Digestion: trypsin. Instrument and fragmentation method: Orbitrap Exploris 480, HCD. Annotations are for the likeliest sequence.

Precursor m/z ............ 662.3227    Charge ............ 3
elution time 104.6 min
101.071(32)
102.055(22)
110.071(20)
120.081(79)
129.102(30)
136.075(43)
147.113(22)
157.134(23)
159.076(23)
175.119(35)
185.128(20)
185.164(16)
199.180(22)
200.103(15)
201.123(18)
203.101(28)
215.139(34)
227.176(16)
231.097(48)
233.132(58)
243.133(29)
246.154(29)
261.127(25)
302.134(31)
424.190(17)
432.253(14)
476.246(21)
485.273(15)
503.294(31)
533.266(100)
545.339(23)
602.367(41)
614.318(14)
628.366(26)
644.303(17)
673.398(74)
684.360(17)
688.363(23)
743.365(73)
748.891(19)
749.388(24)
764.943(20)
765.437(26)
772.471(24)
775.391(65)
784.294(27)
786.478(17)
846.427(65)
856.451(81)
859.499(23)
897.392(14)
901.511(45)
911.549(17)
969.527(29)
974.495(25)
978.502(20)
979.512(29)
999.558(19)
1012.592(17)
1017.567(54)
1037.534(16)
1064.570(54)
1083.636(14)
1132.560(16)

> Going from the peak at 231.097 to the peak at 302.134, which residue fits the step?
Between the peaks lies a gap of 71.037, matching alanine (A), for which the residue mass is 71.037.

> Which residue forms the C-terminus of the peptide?
R (arginine).

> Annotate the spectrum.
175.119: y1 +R
246.154: y2 +A
476.246: y4 +TE
533.266: y5 +G
775.391: y7 +LE
846.427: y8 +A
974.495: y9 +Q
1132.560: y11 +SA
231.097: b2 +TE
302.134: b3 +A
644.303: y6-H2O
203.101: a2
101.071: imm Q
102.055: imm E
120.081: imm F
136.075: imm Y

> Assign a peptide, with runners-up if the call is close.
TEAYLAGFSAQALEGTEAR - 0.99
Probable second peptide in the scan: RTGDALELIGTSVAVSQLR/3 at m/z 662.70, with y4 503.294, y6 673.398, b7 743.365, y7 772.471, b8 856.451, y8 859.499, b9 969.527, y10 1017.567